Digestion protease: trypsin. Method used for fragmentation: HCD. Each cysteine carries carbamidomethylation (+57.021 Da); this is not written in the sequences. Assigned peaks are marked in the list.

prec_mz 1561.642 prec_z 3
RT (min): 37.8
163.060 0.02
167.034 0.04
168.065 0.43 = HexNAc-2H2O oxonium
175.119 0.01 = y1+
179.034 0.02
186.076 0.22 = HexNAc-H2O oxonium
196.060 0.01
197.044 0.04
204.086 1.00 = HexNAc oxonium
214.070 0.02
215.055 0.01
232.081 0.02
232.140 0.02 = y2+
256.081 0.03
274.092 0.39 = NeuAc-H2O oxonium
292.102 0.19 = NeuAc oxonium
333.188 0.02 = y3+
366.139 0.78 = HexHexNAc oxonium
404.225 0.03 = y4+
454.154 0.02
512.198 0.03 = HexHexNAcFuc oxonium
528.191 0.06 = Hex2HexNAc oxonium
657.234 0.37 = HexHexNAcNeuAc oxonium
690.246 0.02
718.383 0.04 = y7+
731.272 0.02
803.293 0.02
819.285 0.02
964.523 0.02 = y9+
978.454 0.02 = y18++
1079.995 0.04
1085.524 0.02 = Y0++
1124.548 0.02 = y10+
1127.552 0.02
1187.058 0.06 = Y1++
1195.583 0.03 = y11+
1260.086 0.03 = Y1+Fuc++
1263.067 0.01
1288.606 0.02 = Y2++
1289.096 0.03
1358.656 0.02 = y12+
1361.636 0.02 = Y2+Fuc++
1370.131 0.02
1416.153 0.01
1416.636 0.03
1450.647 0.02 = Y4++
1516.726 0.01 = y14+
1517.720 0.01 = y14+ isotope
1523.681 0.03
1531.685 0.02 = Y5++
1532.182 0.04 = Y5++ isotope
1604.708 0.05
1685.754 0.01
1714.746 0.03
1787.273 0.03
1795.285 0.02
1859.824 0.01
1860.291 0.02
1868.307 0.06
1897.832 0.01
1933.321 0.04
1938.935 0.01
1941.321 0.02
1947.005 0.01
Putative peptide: ITPNNN[Glycan:HexNAc4Hex6Fuc1NeuAc2]GTYACFVSNLATGR (0.90)
Modifications: an N-glycan of composition HexNAc4Hex6Fuc1NeuAc2 on N6
Elemental formula: C188H300N34O101S
Calculated mass: 4681.9105 Da
Explained intensity: 82%
Bond coverage: 11 of 19
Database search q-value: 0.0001
Measured neutral mass: 4681.904 Da